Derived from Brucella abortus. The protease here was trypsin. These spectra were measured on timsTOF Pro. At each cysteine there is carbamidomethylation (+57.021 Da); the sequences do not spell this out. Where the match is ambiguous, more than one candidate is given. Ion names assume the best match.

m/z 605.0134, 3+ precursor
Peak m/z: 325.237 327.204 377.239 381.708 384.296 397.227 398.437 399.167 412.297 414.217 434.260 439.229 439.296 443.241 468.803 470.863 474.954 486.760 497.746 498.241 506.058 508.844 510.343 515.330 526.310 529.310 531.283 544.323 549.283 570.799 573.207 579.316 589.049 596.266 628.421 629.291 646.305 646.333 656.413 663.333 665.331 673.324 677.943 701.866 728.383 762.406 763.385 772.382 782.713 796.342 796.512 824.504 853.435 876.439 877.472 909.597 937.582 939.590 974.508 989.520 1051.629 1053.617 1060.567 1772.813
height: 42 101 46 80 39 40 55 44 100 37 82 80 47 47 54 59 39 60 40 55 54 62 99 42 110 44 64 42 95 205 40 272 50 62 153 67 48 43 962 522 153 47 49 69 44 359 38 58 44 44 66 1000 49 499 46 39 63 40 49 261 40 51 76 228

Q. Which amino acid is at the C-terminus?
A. Lysine [K].

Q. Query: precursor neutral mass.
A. The calculation (m/z − 1.00728) × 3 returns 1812.018 Da.

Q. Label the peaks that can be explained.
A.
y4 434.26
y5 +D 549.28
y6 +N 663.33
y7 +V 762.41
y7++ 381.71
y8 +N 876.44
y9 +I 989.52
y10 +A 1060.57
y11++ +P 579.32
b4 412.30
b6 +PF 656.41
b7++ +P 377.24
b8 +A 824.50
b9 +I 937.58
b10 +N 1051.63
b10++ 526.31
y5-H2O 531.28
y6-NH3 646.31
y9-NH3++ 486.76
y11-NH3++ 570.80
a4 384.30
a6 628.42
a8 796.51
a9 909.60
int. INV 327.20

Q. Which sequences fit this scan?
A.
- KGLLPFPAINVNDSVTK | 99%

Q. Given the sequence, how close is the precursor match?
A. Using the theoretical m/z of 605.0121, one obtains an error of +2.1 ppm.

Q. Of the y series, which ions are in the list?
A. y4, y5, y6, y7, y8, y9, y10 and y11.